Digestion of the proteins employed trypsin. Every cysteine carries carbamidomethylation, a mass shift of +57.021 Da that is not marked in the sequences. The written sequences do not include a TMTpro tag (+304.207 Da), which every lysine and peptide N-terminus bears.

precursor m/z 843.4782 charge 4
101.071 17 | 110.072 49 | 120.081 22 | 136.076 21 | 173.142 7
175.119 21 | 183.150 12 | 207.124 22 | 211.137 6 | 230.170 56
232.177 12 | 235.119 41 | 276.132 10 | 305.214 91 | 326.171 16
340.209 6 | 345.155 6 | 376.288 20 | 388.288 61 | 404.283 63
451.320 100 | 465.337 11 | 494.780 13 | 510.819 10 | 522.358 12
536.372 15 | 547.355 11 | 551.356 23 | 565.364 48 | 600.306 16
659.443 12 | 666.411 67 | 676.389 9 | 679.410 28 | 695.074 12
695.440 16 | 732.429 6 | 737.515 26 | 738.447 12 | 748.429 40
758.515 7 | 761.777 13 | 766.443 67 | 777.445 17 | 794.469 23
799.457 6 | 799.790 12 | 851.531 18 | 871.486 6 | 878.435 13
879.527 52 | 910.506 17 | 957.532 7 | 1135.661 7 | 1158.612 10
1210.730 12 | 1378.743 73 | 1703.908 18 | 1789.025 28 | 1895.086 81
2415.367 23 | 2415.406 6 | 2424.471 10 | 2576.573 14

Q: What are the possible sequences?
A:
1) VFQSLPHENKPLTLSNYQTNK (confidence 0.99)

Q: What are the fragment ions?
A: 451.320 = y(1); 305.214 = tag ion; 666.411 = y(3); 766.443 = b(4); 404.283 = b(1); 879.527 = b(5); 110.072 = Imm-H; 565.364 = y(2); 235.119 = int(PH); 748.429 = b(4)-H2O; 1789.025 = b(10); 679.410 = b(3); 794.469 = y(4); 551.356 = b(2); 207.124 = int(PH-CO); 120.081 = Imm-F; 136.076 = Imm-Y; 376.288 = a(1); 851.531 = a(5); 777.445 = y(4)-NH3; 910.506 = int(PHENK); 101.071 = Imm-Q; 738.447 = a(4); 547.355 = y(2)-H2O; 276.132 = int(FQ); 1158.612 = y(7); 957.532 = y(5)

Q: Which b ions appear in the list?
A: b1, b2, b3, b4, b5 and b10.

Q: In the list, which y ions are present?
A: y1, y2, y3, y4, y5 and y7.

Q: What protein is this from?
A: Cystatin-B (CSTB, P04080), residues 69 to 89.